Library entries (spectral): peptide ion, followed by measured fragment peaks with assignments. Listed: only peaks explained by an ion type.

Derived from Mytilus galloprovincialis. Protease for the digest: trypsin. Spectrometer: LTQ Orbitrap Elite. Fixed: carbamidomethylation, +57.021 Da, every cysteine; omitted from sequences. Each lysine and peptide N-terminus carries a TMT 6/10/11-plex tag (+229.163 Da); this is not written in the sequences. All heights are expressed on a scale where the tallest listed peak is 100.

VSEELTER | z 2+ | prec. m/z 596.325
[102.055, 14] = immonium E
[158.093, 9] = y1-17
[175.119, 78] = y1
[230.170, 69] = intact tag
[301.242, 15] = a1
[304.163, 10] = y2
[329.238, 20] = b1
[346.124, 20] = int. SEE
[388.182, 13] = y3-17
[416.270, 7] = b2
[517.320, 6] = a3
[518.292, 17] = y4
[545.313, 25] = b3
[646.361, 20] = a4
[647.334, 19] = y5
[674.355, 100] = b4
[759.445, 6] = a5
[787.438, 43] = b5
[860.496, 7] = a6
[863.408, 62] = y7
[870.477, 8] = b6-18
[888.483, 12] = b6
Confidence: confident

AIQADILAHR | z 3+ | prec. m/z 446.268
[101.071, 13] = immonium Q
[110.071, 22] = immonium H
[158.092, 3] = y1-17
[175.119, 33] = y1
[181.107, 2] = int. AH-28
[201.123, 7] = int. DI-28
[209.103, 12] = int. AH
[229.118, 2] = int. DI
[230.170, 14] = intact tag
[273.212, 9] = a1
[295.151, 16] = y2-17
[301.207, 47] = b1
[312.177, 11] = y2
[322.187, 6] = int. LAH
[366.188, 10] = y3-17
[383.214, 49] = y3
[386.296, 15] = a2
[414.291, 67] = b2
[479.272, 6] = y4-17
[496.298, 55] = y4
[514.353, 5] = a3
[542.349, 37] = b3
[596.356, 6] = b4-17
[609.381, 25] = y5
[613.386, 14] = b4
[707.383, 4] = y6-17
[711.385, 23] = b5-17
[724.409, 14] = y6
[728.413, 100] = b5
[795.445, 13] = y7
[841.495, 4] = b6
Confidence: confident